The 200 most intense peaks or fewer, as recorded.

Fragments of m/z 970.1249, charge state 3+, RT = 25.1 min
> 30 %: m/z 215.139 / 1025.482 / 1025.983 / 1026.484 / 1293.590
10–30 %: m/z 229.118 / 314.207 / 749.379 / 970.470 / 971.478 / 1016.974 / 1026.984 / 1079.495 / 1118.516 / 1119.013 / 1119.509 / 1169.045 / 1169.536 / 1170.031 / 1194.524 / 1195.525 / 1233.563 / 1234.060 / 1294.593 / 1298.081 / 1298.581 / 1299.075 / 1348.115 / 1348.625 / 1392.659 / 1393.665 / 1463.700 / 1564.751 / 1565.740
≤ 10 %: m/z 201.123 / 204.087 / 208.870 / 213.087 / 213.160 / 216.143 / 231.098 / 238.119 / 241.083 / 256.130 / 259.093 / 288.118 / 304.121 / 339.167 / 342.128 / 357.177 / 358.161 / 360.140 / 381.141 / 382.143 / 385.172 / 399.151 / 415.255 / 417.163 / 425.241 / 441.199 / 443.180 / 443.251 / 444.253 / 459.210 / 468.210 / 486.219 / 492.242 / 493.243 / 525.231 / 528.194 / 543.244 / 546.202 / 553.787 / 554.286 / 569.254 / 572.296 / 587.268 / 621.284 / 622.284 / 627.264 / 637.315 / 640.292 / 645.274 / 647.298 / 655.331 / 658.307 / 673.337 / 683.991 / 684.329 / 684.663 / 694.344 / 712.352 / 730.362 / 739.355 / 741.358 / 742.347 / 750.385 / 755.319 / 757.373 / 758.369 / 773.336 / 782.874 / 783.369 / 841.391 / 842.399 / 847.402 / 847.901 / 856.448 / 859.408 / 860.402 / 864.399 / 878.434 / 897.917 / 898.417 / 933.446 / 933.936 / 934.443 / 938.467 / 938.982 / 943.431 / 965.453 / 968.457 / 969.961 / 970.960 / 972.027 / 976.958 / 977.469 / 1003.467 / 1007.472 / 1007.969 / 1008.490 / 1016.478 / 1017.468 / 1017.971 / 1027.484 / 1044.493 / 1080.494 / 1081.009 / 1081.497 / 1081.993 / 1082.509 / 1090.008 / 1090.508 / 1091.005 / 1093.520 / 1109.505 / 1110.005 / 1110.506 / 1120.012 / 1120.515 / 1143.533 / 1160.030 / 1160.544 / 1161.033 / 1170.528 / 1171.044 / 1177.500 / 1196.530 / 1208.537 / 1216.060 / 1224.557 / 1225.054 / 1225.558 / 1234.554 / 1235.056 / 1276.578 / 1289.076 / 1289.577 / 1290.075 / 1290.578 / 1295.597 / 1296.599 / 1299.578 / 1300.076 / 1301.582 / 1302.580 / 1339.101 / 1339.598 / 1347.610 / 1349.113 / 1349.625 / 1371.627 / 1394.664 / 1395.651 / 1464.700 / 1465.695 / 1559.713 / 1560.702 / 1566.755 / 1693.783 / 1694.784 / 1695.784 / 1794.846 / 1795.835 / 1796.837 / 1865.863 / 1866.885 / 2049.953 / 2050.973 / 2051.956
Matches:
- TIVEETGEPSATETAVVDNTDKESTER (prob. 99%)
Modifications: none; Elemental formula: C118H194N32O53; Theoretical neutral mass: 2907.3469 Da; Mass error: +2.1 ppm; Share of listed intensity explained: 78%; Cleavages seen: 22 of 26; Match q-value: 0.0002; Residues the ladder does not order: T1-I2, S24-R27
Labelled peaks: 201.123 (int(VE-28)) | 213.087 (int(ET-18)) | 213.160 (int(IV)) | 215.139 (b2) | 216.143 (b2 M+1) | 229.118 (int(VE)) | 231.098 (int(ET)) | 238.119 (int(PSA-18)) | 241.083 (int(EE-18)) | 256.130 (int(PSA)) | 259.093 (int(EE)) | 288.118 (int(ETG)) | 314.207 (b3) | 342.128 (int(EET-18)) | 357.177 (int(PSAT)) | 358.161 (int(VEE)) | 360.140 (int(EET)) | 385.172 (int(TGEP)) | 415.255 (a4) | 417.163 (int(EETG)) | 425.241 (b4-18) | 443.251 (b4) | 444.253 (b4 M+1) | 459.210 (int(VEET)) | 486.219 (int(PSATE)) | 492.242 (y4) | 493.243 (y4 M+1) | 554.286 (b5-18) | 572.296 (b5) | 587.268 (int(PSATET)) | 621.284 (y5) | 622.284 (y5 M+1) | 647.298 (y11(2+)) | 655.331 (b6-18) | 673.337 (b6) | 712.352 (b7-18) | 730.362 (b7) | 749.379 (y6) | 750.385 (y6 M+1) | 782.874 (y14(2+)) | 783.369 (y14(2+) M+1) | 841.391 (b8-18) | 842.399 (b8-18 M+1) | 847.402 (y15(2+)) | 847.901 (y15(2+) M+1) | 859.408 (b8) | 864.399 (y7) | 897.917 (y16(2+)) | 898.417 (y16(2+) M+1) | 933.446 (y17(2+)) | 965.453 (y8) | 968.457 (y18-17(2+)) | 976.958 (y18(2+)) | 1016.478 (y19-18(2+)) | 1016.974 (y19-17(2+)) | 1017.468 (y19-17(2+) M+1) | 1017.971 (y19-17(2+) M+2) | 1025.482 (y19(2+)) | 1025.983 (y19(2+) M+1) | 1026.484 (y19(2+) M+2) | 1026.984 (y19(2+) M+3) | 1079.495 (y9) | 1080.494 (y9 M+1) | 1081.009 (y20-18(2+)) | 1081.497 (y9 M+2) | 1082.509 (y9 M+3) | 1090.008 (y20(2+)) | 1090.508 (y20(2+) M+1) | 1091.005 (y20(2+) M+2) | 1109.505 (y21-18(2+)) | 1110.005 (y21-18(2+) M+1) | 1110.506 (y21-18(2+) M+2) | 1118.516 (y21(2+)) | 1119.013 (y21(2+) M+1) | 1119.509 (y21(2+) M+2) | 1120.012 (y21(2+) M+3) | 1160.030 (y22-18(2+)) | 1169.045 (y22(2+)) | 1177.500 (y10-17) | 1194.524 (y10) | 1195.525 (y10 M+1) | 1196.530 (y10 M+2) | 1224.557 (y23-18(2+)) | 1225.054 (y23-17(2+)) | 1225.558 (y23-17(2+) M+1) | 1233.563 (y23(2+)) | 1234.060 (y23(2+) M+1) | 1234.554 (y23(2+) M+2) | 1235.056 (y23(2+) M+3) | 1276.578 (y11-17) | 1289.076 (y24-18(2+)) | 1289.577 (y24-18(2+) M+1) | 1290.075 (y24-18(2+) M+2) | 1290.578 (y24-18(2+) M+3) | 1293.590 (y11) | 1294.593 (y11 M+1) | 1295.597 (y11 M+2) | 1296.599 (y11 M+3) | 1298.081 (y24(2+)) | 1298.581 (y24(2+) M+1) | 1299.075 (y24(2+) M+2) | 1299.578 (y24(2+) M+3) | 1339.101 (y25-17(2+)) | 1339.598 (y25-17(2+) M+1) | 1347.610 (y25(2+)) | 1348.115 (y25(2+) M+1) | 1348.625 (y25(2+) M+2) | 1392.659 (y12) | 1393.665 (y12 M+1) | 1394.664 (y12 M+2) | 1463.700 (y13) | 1464.700 (y13 M+1) | 1465.695 (y13 M+2) | 1564.751 (y14) | 1693.783 (y15) | 1694.784 (y15 M+1) | 1695.784 (y15 M+2) | 1794.846 (y16) | 1795.835 (y16 M+1) | 1796.837 (y16 M+2) | 1865.863 (y17) | 2049.953 (y19) | 2050.973 (y19 M+1)

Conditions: The biological material was derived from Pocillopora acuta. Sample details: material: whole larvae (pool of 10); time: planula larva. Digestion was done with trypsin. Data were collected with HCD fragmentation on Q Exactive HF.